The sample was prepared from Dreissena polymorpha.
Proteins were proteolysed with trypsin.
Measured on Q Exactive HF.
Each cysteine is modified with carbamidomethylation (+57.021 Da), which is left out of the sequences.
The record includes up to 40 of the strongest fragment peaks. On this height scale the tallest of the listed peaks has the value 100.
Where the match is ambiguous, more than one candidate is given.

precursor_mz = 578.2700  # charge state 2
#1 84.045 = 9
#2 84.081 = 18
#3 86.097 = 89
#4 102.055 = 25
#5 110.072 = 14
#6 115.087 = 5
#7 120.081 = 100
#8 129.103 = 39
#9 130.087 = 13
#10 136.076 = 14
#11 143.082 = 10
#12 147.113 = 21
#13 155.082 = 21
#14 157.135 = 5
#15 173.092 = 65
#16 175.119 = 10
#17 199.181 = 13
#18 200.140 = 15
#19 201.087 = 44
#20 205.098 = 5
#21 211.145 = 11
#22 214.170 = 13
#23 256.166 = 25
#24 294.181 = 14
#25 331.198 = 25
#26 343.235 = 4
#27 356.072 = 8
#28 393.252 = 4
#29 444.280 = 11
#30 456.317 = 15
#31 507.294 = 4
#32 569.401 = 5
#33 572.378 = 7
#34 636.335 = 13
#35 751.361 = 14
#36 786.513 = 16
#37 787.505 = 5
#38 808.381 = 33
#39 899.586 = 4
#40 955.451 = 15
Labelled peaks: imm. E-H2O 84.05, imm. K-NH3 84.08, imm. E 102.06, imm. F 120.08, y1-H2O 129.10, y1-NH3 130.09, y1 147.11, a2 173.09, b2 201.09, FG internal 205.10, y2 294.18, y3 393.25, y4 507.29, y5 636.34, y6 751.36, y7 808.38, y8 955.45
Putative peptide: AEFGN(deam)ENVFK
Confidence in the match: very strong, 98%
PTMs: deamidation on N5; Elemental formula: C52H74N12O18; Error: +0.9 ppm; Neutral mass: 1154.525 Da; Residues the ladder does not order: A1-E2